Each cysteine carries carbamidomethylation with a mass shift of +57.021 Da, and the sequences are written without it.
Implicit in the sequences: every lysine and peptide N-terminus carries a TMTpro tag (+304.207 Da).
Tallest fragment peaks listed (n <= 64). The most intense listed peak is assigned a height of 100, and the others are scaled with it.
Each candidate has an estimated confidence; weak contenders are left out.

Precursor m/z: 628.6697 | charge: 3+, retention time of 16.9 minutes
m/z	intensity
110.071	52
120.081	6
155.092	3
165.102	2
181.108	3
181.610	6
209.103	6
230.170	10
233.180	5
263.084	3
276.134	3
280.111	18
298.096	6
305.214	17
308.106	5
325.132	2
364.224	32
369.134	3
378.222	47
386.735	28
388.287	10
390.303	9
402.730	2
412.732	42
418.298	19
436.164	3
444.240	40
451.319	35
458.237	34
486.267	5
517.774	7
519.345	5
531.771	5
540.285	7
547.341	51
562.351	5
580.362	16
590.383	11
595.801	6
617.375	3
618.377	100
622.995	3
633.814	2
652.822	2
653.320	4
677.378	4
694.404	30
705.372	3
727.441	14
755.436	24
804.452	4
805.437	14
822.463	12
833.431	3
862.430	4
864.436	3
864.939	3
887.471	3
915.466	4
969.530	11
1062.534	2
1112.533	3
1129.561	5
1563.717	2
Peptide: IEAHCFQNEK, 99%
Mods: only the fixed ones; Calculated mass: 1882.9857 Da; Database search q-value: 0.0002; Protein: Secretion-regulating guanine nucleotide exchange factor (SERGEF, Q9UGK8); Protein positions: 257-266; Protein's organism: Homo sapiens; Residues whose order the peaks leave open: none
Peak labels: 618.38 b3, 110.07 imm H, 547.34 b2, 378.22 b4^2+, 451.32 y1, 458.24 b5^2+, 694.40 y3, 755.44 b4, 418.30 b1, 280.11 CF-CO internal, 305.21 whole tag, 580.36 y2, 805.44 y4-NH3, 727.44 a4, 822.46 y4, 969.53 y5, 590.38 a3, 390.30 a1, 298.10 HC internal, 120.08 imm F, 595.80 b7^2+, 209.10 AH internal, 531.77 b6^2+, 1129.56 y6, 308.11 CF internal, 562.35 y2-H2O, 519.35 a2, 915.47 b5, 677.38 y3-NH3, 804.45 y4-H2O, 181.11 AH-CO internal, 369.13 AHC internal, 887.47 a5, 436.16 CFQ internal, 276.13 FQ internal, 1112.53 y6-NH3, 623.00 parent-NH3^3+, 652.82 b8^2+, 633.81 y7^2+, 1062.53 b6, 402.73 y4-H2O^2+

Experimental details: Source species: Homo sapiens. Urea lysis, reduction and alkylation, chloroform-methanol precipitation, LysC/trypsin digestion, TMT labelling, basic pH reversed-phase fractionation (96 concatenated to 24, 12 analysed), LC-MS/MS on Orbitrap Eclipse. Sample details: material: Merkel cell carcinoma cells. Enzyme: trypsin. MS2 spectra: HCD, acquired on Orbitrap Eclipse.